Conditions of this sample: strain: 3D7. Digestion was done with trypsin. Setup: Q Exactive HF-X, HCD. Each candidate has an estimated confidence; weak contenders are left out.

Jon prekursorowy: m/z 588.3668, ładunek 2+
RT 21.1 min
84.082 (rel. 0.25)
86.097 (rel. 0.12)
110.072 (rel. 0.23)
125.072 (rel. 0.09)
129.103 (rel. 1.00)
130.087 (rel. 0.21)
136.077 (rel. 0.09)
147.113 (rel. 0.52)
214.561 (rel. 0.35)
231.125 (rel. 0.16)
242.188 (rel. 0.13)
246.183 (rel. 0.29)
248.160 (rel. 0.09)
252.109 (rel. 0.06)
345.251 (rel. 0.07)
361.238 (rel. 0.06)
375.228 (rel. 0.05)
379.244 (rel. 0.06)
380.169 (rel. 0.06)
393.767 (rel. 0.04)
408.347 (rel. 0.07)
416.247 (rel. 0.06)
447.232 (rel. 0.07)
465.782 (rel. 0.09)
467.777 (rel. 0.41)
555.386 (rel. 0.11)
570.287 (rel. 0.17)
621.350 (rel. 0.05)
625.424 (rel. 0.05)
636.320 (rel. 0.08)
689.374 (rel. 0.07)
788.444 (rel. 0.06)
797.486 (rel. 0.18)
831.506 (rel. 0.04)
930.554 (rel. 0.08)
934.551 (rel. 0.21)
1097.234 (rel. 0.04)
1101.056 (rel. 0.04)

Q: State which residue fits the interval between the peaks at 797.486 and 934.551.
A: Measured gap 137.065 versus residue mass 137.059: a match to histidine (H).

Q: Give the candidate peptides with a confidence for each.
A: LKHNQPIVVK, probability 99%

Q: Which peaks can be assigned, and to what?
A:
84.082  K-NH3 immonium
86.097  L/I immonium
110.072  H immonium
129.103  y1-H2O
130.087  y1-NH3
147.113  y1
242.188  b2
246.183  y2
252.109  int HN
345.251  y3
361.238  b3-H2O
379.244  b3
380.169  int HNQ
416.247  b7(2+)
465.782  b8(2+)
467.777  y8(2+)
555.386  y5
621.350  b5
797.486  y7
930.554  b8
934.551  y8

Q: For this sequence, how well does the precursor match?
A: The computed m/z is 588.3666; the error is therefore +0.4 ppm.

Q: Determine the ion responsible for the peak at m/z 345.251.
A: The peak at m/z 345.251 is y3: the last 3 residues (VVK), charge 1+.